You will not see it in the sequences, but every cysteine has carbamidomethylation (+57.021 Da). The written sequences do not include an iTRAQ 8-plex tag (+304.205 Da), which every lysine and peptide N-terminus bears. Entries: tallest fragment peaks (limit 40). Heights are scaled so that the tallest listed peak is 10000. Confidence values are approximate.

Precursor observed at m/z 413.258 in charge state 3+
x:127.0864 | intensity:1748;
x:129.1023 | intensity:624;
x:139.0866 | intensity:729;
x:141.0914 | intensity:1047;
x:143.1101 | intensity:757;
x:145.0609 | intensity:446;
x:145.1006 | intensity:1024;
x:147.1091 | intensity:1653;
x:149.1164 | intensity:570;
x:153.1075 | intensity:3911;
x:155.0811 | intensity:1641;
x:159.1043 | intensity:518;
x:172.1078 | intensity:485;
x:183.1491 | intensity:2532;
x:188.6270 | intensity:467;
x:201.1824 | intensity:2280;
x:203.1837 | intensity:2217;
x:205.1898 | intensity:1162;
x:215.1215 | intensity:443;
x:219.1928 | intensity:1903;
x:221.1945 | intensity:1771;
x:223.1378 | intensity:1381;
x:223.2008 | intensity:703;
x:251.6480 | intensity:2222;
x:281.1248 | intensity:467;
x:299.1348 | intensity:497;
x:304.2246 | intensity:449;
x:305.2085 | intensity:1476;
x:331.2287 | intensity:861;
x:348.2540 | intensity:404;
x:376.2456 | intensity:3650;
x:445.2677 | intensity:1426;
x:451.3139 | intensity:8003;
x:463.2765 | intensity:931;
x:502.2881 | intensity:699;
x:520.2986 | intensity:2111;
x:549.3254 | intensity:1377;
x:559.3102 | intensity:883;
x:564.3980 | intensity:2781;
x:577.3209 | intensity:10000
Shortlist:
1. ASGGPLK - probable
Formula: C41[13C]14H96N14[15N]2O15 | Calculated mass: 1236.7651 Da | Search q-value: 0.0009 | Measured neutral mass: 1236.752 Da
Labelled peaks:
x:127.0864 | intensity:1748 | annotation:internal GP-CO;
x:129.1023 | intensity:624 | annotation:unknown;
x:139.0866 | intensity:729 | annotation:unknown;
x:141.0914 | intensity:1047 | annotation:unknown;
x:143.1101 | intensity:757 | annotation:unknown;
x:145.0609 | intensity:446 | annotation:internal SG;
x:145.1006 | intensity:1024 | annotation:unknown;
x:147.1091 | intensity:1653 | annotation:unknown;
x:149.1164 | intensity:570 | annotation:unknown;
x:153.1075 | intensity:3911 | annotation:unknown;
x:155.0811 | intensity:1641 | annotation:internal GP;
x:159.1043 | intensity:518 | annotation:unknown;
x:172.1078 | intensity:485 | annotation:unknown;
x:183.1491 | intensity:2532 | annotation:unknown;
x:188.6270 | intensity:467 | annotation:unknown;
x:201.1824 | intensity:2280 | annotation:unknown;
x:203.1837 | intensity:2217 | annotation:unknown;
x:205.1898 | intensity:1162 | annotation:unknown;
x:215.1215 | intensity:443 | annotation:unknown;
x:219.1928 | intensity:1903 | annotation:unknown;
x:221.1945 | intensity:1771 | annotation:unknown;
x:223.1378 | intensity:1381 | annotation:unknown;
x:223.2008 | intensity:703 | annotation:unknown;
x:251.6480 | intensity:2222 | annotation:unknown;
x:281.1248 | intensity:467 | annotation:unknown;
x:299.1348 | intensity:497 | annotation:internal SGGP;
x:304.2246 | intensity:449 | annotation:unknown;
x:305.2085 | intensity:1476 | annotation:tag ion;
x:331.2287 | intensity:861 | annotation:y3^2+;
x:348.2540 | intensity:404 | annotation:a1;
x:376.2456 | intensity:3650 | annotation:b1;
x:445.2677 | intensity:1426 | annotation:b2-H2O;
x:451.3139 | intensity:8003 | annotation:y1;
x:463.2765 | intensity:931 | annotation:b2;
x:502.2881 | intensity:699 | annotation:b3-H2O;
x:520.2986 | intensity:2111 | annotation:b3;
x:549.3254 | intensity:1377 | annotation:a4;
x:559.3102 | intensity:883 | annotation:b4-H2O;
x:564.3980 | intensity:2781 | annotation:y2;
x:577.3209 | intensity:10000 | annotation:b4

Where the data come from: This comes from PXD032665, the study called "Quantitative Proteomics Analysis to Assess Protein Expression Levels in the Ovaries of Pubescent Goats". The biological source of the sample is Capra hircus. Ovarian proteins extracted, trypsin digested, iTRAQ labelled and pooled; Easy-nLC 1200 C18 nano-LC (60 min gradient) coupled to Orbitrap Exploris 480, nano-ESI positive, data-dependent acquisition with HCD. The sample: strain: Anhui white goat; material: ovary; itraq mix: prepubertal and pubertal ovaries. Protein cleavage by trypsin.